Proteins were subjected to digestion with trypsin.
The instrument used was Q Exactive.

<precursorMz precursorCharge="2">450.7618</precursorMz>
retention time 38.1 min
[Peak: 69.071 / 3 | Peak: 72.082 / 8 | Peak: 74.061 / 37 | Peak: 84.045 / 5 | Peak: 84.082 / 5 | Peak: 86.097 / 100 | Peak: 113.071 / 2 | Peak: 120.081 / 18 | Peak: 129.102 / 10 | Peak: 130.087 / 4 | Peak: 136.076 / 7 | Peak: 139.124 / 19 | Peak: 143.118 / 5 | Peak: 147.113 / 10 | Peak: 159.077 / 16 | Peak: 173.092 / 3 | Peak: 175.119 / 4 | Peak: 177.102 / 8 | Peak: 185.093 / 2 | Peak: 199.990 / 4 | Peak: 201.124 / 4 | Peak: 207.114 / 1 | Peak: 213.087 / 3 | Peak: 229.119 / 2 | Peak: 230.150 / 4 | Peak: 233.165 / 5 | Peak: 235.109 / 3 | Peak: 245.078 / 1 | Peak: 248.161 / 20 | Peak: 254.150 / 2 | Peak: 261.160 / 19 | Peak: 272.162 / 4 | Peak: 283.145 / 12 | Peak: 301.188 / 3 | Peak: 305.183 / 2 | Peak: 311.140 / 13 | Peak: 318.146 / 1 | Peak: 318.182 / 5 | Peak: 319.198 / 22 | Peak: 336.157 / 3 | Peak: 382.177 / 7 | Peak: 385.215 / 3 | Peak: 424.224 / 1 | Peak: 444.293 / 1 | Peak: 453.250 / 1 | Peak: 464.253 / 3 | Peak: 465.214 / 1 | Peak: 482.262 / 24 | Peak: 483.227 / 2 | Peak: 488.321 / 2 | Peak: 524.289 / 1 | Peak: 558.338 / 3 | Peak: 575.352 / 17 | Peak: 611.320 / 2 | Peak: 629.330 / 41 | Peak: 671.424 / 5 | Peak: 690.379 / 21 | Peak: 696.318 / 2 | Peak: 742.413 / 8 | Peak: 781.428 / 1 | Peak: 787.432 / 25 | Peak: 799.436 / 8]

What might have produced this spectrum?
* IPDSSLIR | 99%

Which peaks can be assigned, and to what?
175.119 y1 | 488.321 y4 | 575.352 y5 | 690.379 y6 | 787.432 y7 | 385.215 y7-H2O 2+ | 86.097 imm(L/I)
Probable second peptide in the scan: TGIFYATK, charge 2, m/z 450.75; its peaks: 147.113 y1 | 159.077 b2 | 248.161 y2 | 272.162 b3 | 319.198 y3 | 482.262 y4 | 629.330 y5 | 742.413 y6 | 799.436 y7